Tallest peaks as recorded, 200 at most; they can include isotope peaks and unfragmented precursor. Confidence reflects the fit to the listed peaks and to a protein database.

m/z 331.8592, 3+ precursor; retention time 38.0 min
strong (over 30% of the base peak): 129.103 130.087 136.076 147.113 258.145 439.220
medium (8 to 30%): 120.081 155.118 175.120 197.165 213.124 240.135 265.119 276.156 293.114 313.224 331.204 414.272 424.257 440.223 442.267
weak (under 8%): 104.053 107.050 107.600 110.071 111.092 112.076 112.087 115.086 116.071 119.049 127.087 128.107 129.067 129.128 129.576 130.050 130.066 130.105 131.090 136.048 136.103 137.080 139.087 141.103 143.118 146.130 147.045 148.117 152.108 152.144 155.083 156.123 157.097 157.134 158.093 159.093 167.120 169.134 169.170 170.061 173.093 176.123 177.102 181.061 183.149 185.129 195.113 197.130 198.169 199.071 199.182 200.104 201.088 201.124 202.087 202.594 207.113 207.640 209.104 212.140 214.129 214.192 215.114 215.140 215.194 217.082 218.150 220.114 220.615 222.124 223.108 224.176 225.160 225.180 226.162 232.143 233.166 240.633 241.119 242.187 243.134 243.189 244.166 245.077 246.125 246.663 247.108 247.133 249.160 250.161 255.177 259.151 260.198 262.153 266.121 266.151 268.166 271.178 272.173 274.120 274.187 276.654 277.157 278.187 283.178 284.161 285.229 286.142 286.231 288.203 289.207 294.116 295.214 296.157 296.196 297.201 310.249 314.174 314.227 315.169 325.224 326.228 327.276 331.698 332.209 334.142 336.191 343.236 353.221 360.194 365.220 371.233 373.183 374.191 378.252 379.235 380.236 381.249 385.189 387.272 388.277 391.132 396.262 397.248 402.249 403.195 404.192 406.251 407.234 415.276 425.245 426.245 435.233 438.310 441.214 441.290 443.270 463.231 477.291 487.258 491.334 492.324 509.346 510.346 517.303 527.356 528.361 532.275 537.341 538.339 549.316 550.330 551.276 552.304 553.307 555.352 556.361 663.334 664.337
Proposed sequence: KIAELYEK
ID confidence: 99%
PTMs: none
Elemental formula: C46H76N10O14
Precursor mass error: +1.5 ppm
Order not shown by the fragments: K1-I2
Peaks accounted for: 147.113 is y1; 276.156 is y2; 439.220 is y3; 220.114 is y3++; 552.304 is y4; 276.654 is y4++; 242.187 is b2; 313.224 is b3; 442.267 is b4; 555.352 is b5; 129.103 is y1-H2O; 130.087 is y1-NH3; 258.145 is y2-H2O; 129.576 is y2-H2O++; 663.334 is y5-H2O; 224.176 is b2-H2O; 225.160 is b2-NH3; 295.214 is b3-H2O; 296.196 is b3-NH3; 424.257 is b4-H2O; 425.245 is b4-NH3; 213.124 is b4-NH3++; 537.341 is b5-H2O; 214.192 is a2; 285.229 is a3; 414.272 is a4; 527.356 is a5; 157.134 is int(IA-CO); 173.093 is int(AE-CO); 185.129 is int(IA); 201.088 is int(AE); 215.140 is int(EL-CO); 243.134 is int(EL); 249.160 is int(LY-CO); 265.119 is int(YE-CO); 277.157 is int(LY); 293.114 is int(YE); 314.174 is int(IAE); 136.076 is Y immonium; 131.090 is y1-NH3 iso1; 137.080 is Y immonium iso1; 148.117 is y1 iso1; 215.194 is a2 iso1; 220.615 is y3++ iso1; 225.180 is b2-H2O iso1; 226.162 is b2-NH3 iso1; 243.189 is b2 iso1; 250.161 is int(LY-CO) iso1; 259.151 is y2-H2O iso1; 266.121 is int(YE-CO) iso1; 286.231 is a3 iso1; 294.116 is int(YE) iso1; 297.201 is b3-NH3 iso1; 314.227 is b3 iso1; 415.276 is a4 iso1; 426.245 is b4-NH3 iso1; 440.223 is y3 iso1; 443.270 is b4 iso1; 528.361 is a5 iso1; 538.339 is b5-H2O iso1; 553.307 is y4 iso1; 556.361 is b5 iso1; 664.337 is y5-H2O iso1

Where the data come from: Species: Bombyx mori. Recorded for this sample: material: whole animal; time: pupa, day 3 post-pupation; stage: pupa. Protease: trypsin. The instrument was Orbitrap Exploris 480, and the fragmentation method was HCD.